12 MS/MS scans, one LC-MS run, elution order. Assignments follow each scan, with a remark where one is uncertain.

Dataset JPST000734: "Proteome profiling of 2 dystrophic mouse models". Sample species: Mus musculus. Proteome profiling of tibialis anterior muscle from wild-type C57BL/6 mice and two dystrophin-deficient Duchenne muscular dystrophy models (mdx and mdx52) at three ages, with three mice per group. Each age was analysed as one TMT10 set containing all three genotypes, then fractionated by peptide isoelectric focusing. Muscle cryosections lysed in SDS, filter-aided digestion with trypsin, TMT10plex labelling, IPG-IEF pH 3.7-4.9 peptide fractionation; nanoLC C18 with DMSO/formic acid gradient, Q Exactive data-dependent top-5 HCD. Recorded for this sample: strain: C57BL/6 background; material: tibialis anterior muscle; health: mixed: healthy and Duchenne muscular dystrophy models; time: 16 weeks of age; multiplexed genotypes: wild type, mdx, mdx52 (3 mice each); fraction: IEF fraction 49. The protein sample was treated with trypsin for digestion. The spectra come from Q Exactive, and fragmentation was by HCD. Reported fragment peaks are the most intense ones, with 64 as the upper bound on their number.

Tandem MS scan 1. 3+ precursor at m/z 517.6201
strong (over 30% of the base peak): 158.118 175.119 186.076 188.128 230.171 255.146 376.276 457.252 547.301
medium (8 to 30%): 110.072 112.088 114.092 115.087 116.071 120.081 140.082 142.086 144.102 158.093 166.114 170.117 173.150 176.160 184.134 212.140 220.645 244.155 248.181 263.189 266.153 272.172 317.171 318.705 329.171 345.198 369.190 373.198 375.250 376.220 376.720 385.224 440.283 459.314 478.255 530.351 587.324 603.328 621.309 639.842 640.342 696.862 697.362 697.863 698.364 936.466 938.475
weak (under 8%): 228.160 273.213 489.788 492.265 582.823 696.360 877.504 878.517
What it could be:
  (+229.16)-DFEK(+229.16)DANPR via the M+1 peak [0.99]
From protein: Peptidyl-prolyl cis-trans isomerase FKBP7 (Fkbp7, O54998)
Observed mass: 1549.838 Da (M+1 peak)
Fragment annotation: 112.09 Imm-R-NH3 | 120.08 Imm-F | 158.09 y1-NH3 | 175.12 y1 | 230.17 cleaved tag | 255.15 y2-NH3 | 272.17 y2 | 345.20 b1 | 369.19 y3-NH3 | 457.25 y4 | 489.79 b4²⁺ | 492.27 b2 | 547.30 b5²⁺ | 582.82 b6²⁺ | 603.33 y8²⁺ | 621.31 b3 | 639.84 b7²⁺ | 640.34 b7²⁺ M+1

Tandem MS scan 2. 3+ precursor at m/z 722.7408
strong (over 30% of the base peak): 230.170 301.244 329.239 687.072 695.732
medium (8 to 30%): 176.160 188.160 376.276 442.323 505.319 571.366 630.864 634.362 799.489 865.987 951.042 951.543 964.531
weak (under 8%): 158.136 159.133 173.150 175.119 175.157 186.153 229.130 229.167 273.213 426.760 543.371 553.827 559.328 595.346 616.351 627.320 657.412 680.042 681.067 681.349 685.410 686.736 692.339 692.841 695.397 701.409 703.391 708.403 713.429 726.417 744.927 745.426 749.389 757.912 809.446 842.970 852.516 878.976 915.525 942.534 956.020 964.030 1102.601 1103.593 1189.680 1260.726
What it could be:
  (+229.16)-VIEN(+0.98)RAM(+15.99)K(+229.16)DEEK(+229.16) [0.60]
  (+229.16)-VIENRAM(+15.99)K(+229.16)DEEK(+229.16) via the M+1 peak [0.30]
The 1 Da shift has two readings: isotope or deamidation.
Observed mass: 2165.201 Da
Fragment annotation, assuming the first: 230.17 cleaved tag | 301.24 a1 | 329.24 b1 | 376.28 y1 | 442.32 b2 | 505.32 y2 | 543.37 a3 | 553.83 y5²⁺ | 571.37 b3 | 616.35 y3-H2O | 634.36 y3 | 701.41 prec-CH4SO³⁺ | 749.39 y4 | 1189.68 y6-CH4SO | 1260.73 y7-CH4SO

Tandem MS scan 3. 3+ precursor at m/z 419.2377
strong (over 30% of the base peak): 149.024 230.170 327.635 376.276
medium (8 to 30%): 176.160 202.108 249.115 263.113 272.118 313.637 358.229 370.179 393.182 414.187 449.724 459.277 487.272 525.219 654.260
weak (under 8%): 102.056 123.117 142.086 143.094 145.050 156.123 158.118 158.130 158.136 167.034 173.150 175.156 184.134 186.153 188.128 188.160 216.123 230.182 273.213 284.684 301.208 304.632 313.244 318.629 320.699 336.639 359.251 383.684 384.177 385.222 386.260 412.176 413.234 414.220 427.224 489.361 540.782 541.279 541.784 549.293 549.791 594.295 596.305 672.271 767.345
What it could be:
  (+229.16)-AGEELLK(+229.16) plus a calcium ion in place of two protons (+37.947 Da), site not determined [0.90]
From protein: Protein kinase C and casein kinase II substrate protein 3 (Pacsin3, Q99JB8)
Observed mass: 1254.691 Da
Fragment annotation: 102.06 Imm-E | 230.17 cleaved tag | 273.21 a1 | 301.21 b1 | 358.23 b2 | 359.25 y1-NH3 | 376.28 y1 | 413.23 prec-H2O³⁺ | 489.36 y2 | 525.22 b3 | 654.26 b4 | 767.35 b5

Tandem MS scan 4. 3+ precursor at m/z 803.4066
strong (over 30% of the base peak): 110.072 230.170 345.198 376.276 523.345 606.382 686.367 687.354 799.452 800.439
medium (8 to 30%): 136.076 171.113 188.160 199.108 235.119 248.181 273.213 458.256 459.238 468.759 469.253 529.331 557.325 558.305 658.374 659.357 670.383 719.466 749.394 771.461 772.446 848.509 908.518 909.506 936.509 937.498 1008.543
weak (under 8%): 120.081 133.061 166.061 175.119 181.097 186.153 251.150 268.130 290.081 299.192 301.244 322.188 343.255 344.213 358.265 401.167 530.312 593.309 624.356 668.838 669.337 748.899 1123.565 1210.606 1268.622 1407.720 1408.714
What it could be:
  (+229.16)-NNVEIHPTSN(+0.98)C(+57.02)EIM(+15.99)FK(+229.16) [0.90]
From protein: Titin (Ttn, A2ASS6)
Observed mass: 2407.198 Da
Fragment annotation: 110.07 Imm-H | 120.08 Imm-F | 230.17 cleaved tag | 344.21 b1 | 358.27 y1-H2O | 376.28 y1 | 401.17 int PTSN(+0.98) | 458.26 b2 | 468.76 b6²⁺ | 523.35 y2 | 529.33 a3 | 557.33 b3 | 606.38 y3-CH4SO | 658.37 a4 | 668.84 b10²⁺ | 669.34 b4-NH3 | 670.38 y3 | 686.37 b4 | 719.47 y4-CH4SO | 771.46 a5 | 799.45 b5 | 848.51 y5-CH4SO | 908.52 a6 | 936.51 b6 | 1008.54 y6-CH4SO | 1123.57 y7-CH4SO | 1210.61 y8-CH4SO

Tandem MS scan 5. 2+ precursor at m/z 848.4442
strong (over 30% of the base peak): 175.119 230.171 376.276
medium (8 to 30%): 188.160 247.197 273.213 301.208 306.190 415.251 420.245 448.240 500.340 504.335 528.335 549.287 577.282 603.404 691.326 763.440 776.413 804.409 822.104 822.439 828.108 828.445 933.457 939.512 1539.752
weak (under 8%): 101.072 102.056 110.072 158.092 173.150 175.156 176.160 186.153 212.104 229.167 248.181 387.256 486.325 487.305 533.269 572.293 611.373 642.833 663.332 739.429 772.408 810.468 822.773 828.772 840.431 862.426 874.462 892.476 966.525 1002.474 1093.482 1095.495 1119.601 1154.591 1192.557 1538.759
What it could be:
  (+229.16)-W(+31.99)ENLEC(+57.02)VQK(+229.16) [0.90]
From protein: Macrophage mannose receptor 1 (Mrc1, Q61830)
Observed mass: 1694.874 Da
Fragment annotation: 101.07 Imm-Q | 102.06 Imm-E | 230.17 cleaved tag | 376.28 y1 | 420.25 a1 | 448.24 b1 | 486.33 y2-H2O | 487.31 y2-NH3 | 504.34 y2 | 549.29 a2 | 577.28 b2 | 603.40 y3 | 663.33 a3 | 691.33 b3 | 763.44 y4 | 776.41 a4 | 804.41 b4 | 874.46 y5-H2O | 892.48 y5 | 933.46 b5 | 1093.48 b6 | 1119.60 y7 | 1192.56 b7

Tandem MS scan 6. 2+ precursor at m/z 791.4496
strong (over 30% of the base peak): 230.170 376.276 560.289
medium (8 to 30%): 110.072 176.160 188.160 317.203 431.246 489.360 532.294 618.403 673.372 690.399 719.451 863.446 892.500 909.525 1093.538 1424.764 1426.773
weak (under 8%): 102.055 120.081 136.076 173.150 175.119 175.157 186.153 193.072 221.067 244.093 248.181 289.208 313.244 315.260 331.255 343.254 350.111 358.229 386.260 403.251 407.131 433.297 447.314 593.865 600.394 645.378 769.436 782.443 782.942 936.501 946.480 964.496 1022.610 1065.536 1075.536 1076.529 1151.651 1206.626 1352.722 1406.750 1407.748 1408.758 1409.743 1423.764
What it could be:
  (+229.16)-SNELW(+3.99)TEIK(+229.16) [0.90]
From protein: Exportin-2 (Cse1l, Q9ERK4)
Observed mass: 1580.885 Da
Fragment annotation: 102.06 Imm-E | 230.17 cleaved tag | 244.09 int NE | 289.21 a1 | 317.20 b1 | 376.28 y1 | 403.25 a2 | 431.25 b2 | 489.36 y2 | 532.29 a3 | 560.29 b3 | 600.39 y3-H2O | 618.40 y3 | 645.38 a4 | 673.37 b4 | 719.45 y4 | 782.44 prec-H2O²⁺ | 782.94 prec-NH3²⁺ | 863.45 b5 | 892.50 y5-NH3 | 909.53 y5 | 936.50 a6 | 946.48 b6-H2O | 964.50 b6 | 1022.61 y6 | 1065.54 a7 | 1075.54 b7-H2O | 1093.54 b7 | 1151.65 y7 | 1206.63 b8

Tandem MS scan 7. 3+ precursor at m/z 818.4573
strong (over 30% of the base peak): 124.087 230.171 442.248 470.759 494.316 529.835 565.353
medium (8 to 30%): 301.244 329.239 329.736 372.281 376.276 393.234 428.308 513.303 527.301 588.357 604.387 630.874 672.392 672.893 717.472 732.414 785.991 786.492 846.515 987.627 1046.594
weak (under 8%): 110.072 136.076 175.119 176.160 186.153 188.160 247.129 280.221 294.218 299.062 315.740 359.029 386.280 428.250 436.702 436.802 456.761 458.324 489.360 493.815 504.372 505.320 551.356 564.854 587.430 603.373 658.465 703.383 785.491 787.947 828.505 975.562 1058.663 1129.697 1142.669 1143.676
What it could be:
  (+229.16)-K(+229.16)AITDAAMM(+15.99)AEELK(+100.02)K(+229.16) [0.90]
Observed mass: 2452.350 Da
Fragment annotation: 230.17 cleaved tag | 294.22 b1²⁺ | 329.74 b2²⁺ | 376.28 y1 | 386.28 b3²⁺ | 436.80 b4²⁺ | 494.32 b5²⁺ | 529.84 b6²⁺ | 565.35 b7²⁺ | 587.43 b1 | 604.39 y2 | 630.87 b8²⁺ | 658.47 b2 | 717.47 y3 | 828.51 y4-H2O | 846.52 y4 | 975.56 y5 | 987.63 b5 | 1046.59 y6 | 1058.66 b6 | 1129.70 b7

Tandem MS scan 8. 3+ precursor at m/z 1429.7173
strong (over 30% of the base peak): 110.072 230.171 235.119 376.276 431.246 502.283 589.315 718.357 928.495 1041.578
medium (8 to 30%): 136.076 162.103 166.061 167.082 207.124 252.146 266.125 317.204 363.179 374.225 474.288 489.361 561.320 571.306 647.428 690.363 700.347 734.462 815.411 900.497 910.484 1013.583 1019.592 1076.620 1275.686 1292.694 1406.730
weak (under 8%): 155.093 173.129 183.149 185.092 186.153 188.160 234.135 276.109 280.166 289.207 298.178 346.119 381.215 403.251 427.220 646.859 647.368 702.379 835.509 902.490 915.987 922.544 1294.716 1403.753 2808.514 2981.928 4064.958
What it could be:
  (+229.16)-SGGASEPLLPHQPSLETQLYC(+57.02)GQAEGGSEGPSTSGTLK(+229.16) via the M+1 peak [0.98]
From protein: Band 3 anion transport protein (Slc4a1, P04919)
Observed mass: 4286.130 Da (M+1 peak)
Fragment annotation: 110.07 Imm-H | 136.08 Imm-Y | 167.08 int PS-H2O | 185.09 int PS | 207.12 int PH-CO | 230.17 cleaved tag | 235.12 int PH | 266.13 int HQ | 280.17 int PSL-H2O | 289.21 a1 | 298.18 int PSL | 317.20 b1 | 346.12 int C(+57.02)GQ | 363.18 int PHQ | 374.23 b2 | 376.28 y1 | 403.25 a3 | 427.22 int SEPL | 431.25 b3 | 474.29 a4 | 489.36 y2 | 502.28 b4 | 561.32 a5 | 571.31 b5-H2O | 589.32 b5 | 647.43 y4 | 690.36 a6 | 700.35 b6-H2O | 702.38 b12²⁺ | 718.36 b6 | 734.46 y5 | 815.41 b7 | 835.51 y6 | 900.50 a8 | 910.48 b8-H2O | 922.54 y7 | 928.50 b8 | 1013.58 a9 | 1019.59 y8 | 1041.58 b9 | 1076.62 y9 | 1275.69 b11 | 1292.69 y11 | 1403.75 b12 | 1406.73 y13

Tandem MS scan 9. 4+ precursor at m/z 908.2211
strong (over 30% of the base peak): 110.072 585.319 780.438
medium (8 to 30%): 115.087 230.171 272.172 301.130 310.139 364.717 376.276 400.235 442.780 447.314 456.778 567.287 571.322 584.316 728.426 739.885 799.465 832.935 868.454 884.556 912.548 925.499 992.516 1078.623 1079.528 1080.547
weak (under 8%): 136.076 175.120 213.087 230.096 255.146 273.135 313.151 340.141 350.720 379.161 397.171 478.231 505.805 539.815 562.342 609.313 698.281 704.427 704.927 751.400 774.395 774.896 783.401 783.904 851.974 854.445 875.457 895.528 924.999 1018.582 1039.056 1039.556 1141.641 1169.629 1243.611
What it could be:
  (+229.16)-NRVEALPC(+57.02)PPDSVALLDTAHYSPDPVPTNPR via the M+2 peak [0.99]
From protein: Transforming, acidic coiled-coil containing protein 2 (Tacc2, E9Q8T1)
Observed mass: 3628.855 Da (M+2 peak)
Fragment annotation: 110.07 Imm-H | 136.08 Imm-Y | 175.12 y1 | 213.09 int PD | 230.17 cleaved tag | 255.15 y2-NH3 | 272.17 y2 | 273.14 int HY-CO | 301.13 int HY | 310.14 int PPD | 313.15 int PTN | 364.72 b4²⁺ | 397.17 int PPDS | 400.24 b5²⁺ | 456.78 b6²⁺ | 567.29 y5-NH3 | 584.32 y5 | 585.32 b8²⁺ | 728.43 b4 | 739.89 b11²⁺ | 774.40 b12-H2O²⁺ | 774.90 b12-NH3²⁺ | 780.44 y7 | 783.40 b12²⁺ | 783.90 b12²⁺ M+1 | 799.47 b5 | 832.94 b13²⁺ | 868.45 b14²⁺ | 884.56 a6 | 895.53 b6-NH3 | 912.55 b6 | 925.00 b15²⁺ | 925.50 b15²⁺ M+1 | 992.52 y9 | 1039.06 b17²⁺ | 1039.56 b17²⁺ M+1 | 1141.64 a8 | 1169.63 b8

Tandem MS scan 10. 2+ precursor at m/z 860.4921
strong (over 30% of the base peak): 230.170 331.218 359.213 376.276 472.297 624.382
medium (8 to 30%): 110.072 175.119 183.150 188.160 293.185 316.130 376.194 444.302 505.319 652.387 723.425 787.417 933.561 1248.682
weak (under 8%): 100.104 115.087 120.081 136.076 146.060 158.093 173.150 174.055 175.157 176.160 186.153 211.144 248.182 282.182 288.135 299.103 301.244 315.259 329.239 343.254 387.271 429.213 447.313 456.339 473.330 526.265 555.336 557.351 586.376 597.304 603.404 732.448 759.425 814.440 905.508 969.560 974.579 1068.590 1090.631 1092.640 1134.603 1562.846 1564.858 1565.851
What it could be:
  (+229.16)-ELPW(+31.99)PLAFEK(+229.16) [0.90]
Observed mass: 1718.970 Da
Fragment annotation: 120.08 Imm-F | 183.15 int LP-CO | 211.14 int LP | 230.17 cleaved tag | 282.18 int PLA | 288.14 int PW(+31.99)-CO | 316.13 int PW(+31.99) | 331.22 a1 | 359.21 b1 | 376.28 y1 | 429.21 int LPW(+31.99) | 444.30 a2 | 472.30 b2 | 505.32 y2 | 526.27 int LPW(+31.99)P | 597.30 int PW(+31.99)PLA | 652.39 y3 | 723.43 y4 | 759.43 a4 | 787.42 b4 | 933.56 y6 | 1068.59 b7 | 1134.60 y7-NH3 | 1248.68 y8

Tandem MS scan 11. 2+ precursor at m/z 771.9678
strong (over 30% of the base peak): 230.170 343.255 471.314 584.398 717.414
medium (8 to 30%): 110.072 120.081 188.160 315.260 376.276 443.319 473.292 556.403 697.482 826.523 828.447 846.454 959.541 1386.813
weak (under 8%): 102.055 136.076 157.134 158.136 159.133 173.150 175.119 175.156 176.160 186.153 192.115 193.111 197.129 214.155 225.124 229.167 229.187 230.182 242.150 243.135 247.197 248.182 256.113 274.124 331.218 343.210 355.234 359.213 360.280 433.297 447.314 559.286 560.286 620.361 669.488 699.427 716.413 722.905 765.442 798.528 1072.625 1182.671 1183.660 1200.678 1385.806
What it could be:
  (+229.16)-LQLLEPFD(-18.01)K(+229.16) [0.90]
From protein: Aconitate hydratase, mitochondrial (Aco2, Q99KI0)
Observed mass: 1541.921 Da
Fragment annotation: 102.06 Imm-E | 120.08 Imm-F | 214.16 int QL-CO | 225.12 int LE-H2O | 230.17 cleaved tag | 242.15 int QL | 243.14 int LE | 315.26 a1 | 343.26 b1 | 355.23 int QLL | 359.21 y4²⁺ | 376.28 y1 | 443.32 a2 | 471.31 b2 | 473.29 y2 | 556.40 a3 | 584.40 b3 | 620.36 y3 | 669.49 a4 | 697.48 b4 | 717.41 y4 | 798.53 a5 | 826.52 b5 | 828.45 y5-H2O | 846.45 y5 | 959.54 y6 | 1072.63 y7 | 1182.67 y8-H2O | 1183.66 y8-NH3 | 1200.68 y8

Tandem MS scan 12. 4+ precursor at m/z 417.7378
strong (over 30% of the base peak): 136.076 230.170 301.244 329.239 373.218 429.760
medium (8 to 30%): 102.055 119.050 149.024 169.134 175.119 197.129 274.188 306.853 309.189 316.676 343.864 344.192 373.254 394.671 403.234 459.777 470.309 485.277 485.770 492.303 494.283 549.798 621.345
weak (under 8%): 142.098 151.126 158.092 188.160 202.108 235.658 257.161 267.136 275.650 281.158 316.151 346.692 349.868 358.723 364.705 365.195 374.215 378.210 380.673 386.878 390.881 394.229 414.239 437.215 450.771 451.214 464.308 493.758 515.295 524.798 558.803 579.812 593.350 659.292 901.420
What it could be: unidentified
Observed mass: 1666.922 Da